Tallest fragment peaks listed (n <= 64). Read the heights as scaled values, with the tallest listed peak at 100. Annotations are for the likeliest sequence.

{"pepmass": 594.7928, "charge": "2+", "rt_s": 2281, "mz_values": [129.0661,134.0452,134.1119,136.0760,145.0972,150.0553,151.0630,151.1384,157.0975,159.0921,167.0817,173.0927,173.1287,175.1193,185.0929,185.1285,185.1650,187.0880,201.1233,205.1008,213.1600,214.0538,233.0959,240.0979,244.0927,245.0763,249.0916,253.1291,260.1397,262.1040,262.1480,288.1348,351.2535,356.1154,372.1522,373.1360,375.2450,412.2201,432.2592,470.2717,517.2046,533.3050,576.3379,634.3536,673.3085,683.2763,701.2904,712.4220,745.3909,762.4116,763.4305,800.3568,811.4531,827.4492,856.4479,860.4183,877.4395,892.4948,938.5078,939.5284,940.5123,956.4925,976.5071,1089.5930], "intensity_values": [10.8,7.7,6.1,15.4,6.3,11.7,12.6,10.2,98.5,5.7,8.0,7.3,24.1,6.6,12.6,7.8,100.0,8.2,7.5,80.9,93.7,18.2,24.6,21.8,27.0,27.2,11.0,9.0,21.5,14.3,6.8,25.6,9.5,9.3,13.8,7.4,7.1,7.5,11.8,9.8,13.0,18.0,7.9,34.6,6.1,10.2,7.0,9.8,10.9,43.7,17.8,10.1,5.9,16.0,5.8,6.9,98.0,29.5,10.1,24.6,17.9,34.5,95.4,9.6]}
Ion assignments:
m/z 134.1119: y1-NH3
m/z 151.1384: y1
m/z 205.1008: a2
m/z 233.0959: b2
m/z 351.2535: y3
m/z 712.4220: y6
m/z 827.4492: y7
m/z 892.4948: y8-CH4SO
m/z 956.4925: y8
Potential peptides:
1. TMEDTLM(+15.99)TVK(+4.03), 0.70
2. something else, 0.30

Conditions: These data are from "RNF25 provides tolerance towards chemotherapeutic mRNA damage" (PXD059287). The sample is from Homo sapiens. Conditions of this sample: strain: HAP1; material: cells; dose: 5 µM; time: 4 hours; extract: diGly (ubiquitin remnant) peptide enrichment. The proteins underwent trypsin digestion. Setup: Q Exactive Plus, HCD.